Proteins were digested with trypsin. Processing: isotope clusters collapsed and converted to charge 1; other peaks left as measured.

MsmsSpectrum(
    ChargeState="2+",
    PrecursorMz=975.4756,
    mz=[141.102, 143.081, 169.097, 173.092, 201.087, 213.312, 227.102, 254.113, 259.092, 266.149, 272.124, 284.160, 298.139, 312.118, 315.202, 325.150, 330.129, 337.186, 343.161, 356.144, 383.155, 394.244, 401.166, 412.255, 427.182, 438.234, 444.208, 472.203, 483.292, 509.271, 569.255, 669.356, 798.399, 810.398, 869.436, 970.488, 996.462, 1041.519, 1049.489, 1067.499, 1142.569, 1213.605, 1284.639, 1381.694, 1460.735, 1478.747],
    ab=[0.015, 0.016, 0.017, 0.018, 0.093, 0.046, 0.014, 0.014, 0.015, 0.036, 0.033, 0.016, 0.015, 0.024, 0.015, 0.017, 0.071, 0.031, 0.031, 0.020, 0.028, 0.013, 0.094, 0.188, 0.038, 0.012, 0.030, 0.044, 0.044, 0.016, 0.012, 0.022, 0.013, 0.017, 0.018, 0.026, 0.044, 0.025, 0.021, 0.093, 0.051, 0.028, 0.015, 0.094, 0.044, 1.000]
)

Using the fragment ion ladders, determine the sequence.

The 2+ precursor at m/z 975.4756 corresponds to a neutral mass of 1948.937 Da.

With water plus a proton (19.018) as the starting point, the y ladder from the C-terminus reads:
y? 315.202: +296.184 = residues left unassigned
y? 412.255: +97.053 = P
y? 483.292: +71.037 = A
y? 669.356: +186.064 = a gap that fits W, or A + D, or E + G (order open)
y? 798.399: +129.043 = E
y? 869.436: +71.037 = A
y? 970.488: +101.052 = T
y? 1041.519: +71.031 = A
y? 1142.569: +101.050 = T
y? 1213.605: +71.036 = A
y? 1284.639: +71.034 = A
y? 1381.694: +97.055 = P
y? 1478.747: +97.053 = P
From: last y ion; to: whole peptide (MH+); difference: 471.20 = residues left unassigned

b fragments, read from the N-terminus, starting with one proton (1.007):
b2 201.087: +200.080 = a gap that fits A + E (order open)
b3 330.129: +129.042 = E
b4 401.166: +71.037 = A
b5 472.203: +71.037 = A
b6 569.255: +97.052 = P

Putting the steps together: [200.080]EAAPPAATATAE[186.064]AP[296.184]. This is not a full sequence.

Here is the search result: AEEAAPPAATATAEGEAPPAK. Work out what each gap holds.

Gap 200.080 -> AE (200.080)
Gap 186.064 -> GE (186.064)
Gap 296.184 -> PAK (296.185)
Calculated mass 1948.938 Da; observed 1948.937 Da.

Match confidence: 0.99
Annotated peaks: [(1478.747, "y16"), (412.255, "y4"), (1381.694, "y15"), (401.166, "b4"), (201.087, "b2"), (330.129, "b3"), (1142.569, "y12"), (1460.735, "y16-H2O"), (472.203, "b5"), (483.292, "y5"), (266.149, "int APP"), (272.124, "int EAA"), (337.186, "int AAPP"), (444.208, "a5"), (383.155, "b4-H2O"), (1213.605, "y13"), (970.488, "y10"), (1041.519, "y11"), (312.118, "b3-H2O"), (669.356, "y7"), (869.436, "y9"), (173.092, "a2"), (169.097, "int AP"), (509.271, "int PPAATA"), (143.081, "int AA"), (298.139, "int EAP"), (141.102, "int AP-CO"), (1284.639, "y14"), (315.202, "y3"), (259.092, "int EE"), (254.113, "int EAA-H2O"), (798.399, "y8"), (394.244, "y4-H2O"), (438.234, "int PPAAT"), (569.255, "b6")]